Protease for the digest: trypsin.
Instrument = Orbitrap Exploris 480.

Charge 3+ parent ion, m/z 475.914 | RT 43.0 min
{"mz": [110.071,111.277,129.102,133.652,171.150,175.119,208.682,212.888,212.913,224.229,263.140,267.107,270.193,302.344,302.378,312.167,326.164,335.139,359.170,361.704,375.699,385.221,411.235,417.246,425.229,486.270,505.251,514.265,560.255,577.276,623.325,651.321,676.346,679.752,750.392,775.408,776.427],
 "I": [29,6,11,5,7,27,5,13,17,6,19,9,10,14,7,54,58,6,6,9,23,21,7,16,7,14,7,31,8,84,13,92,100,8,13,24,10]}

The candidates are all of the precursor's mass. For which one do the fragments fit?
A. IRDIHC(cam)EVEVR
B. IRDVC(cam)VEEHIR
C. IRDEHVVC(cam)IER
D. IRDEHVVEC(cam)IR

The answer is C, IRDEHVVC(cam)IER. Matched ions (b and y): 3 for A, 3 for B, 14 for C and 12 for D.

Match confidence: very strong, 99%
What each peak is: 676.346 = y5; 651.321 = b5; 577.276 = y4; 326.164 = b5++; 514.265 = b4; 110.071 = immonium H; 175.119 = y1; 775.408 = y6; 375.699 = b6++; 385.221 = b3; 417.246 = y3; 486.270 = a4; 623.325 = a5; 750.392 = b6; 270.193 = b2; 267.107 = EH internal; 560.255 = y4-NH3; 505.251 = b8++; 425.229 = b7++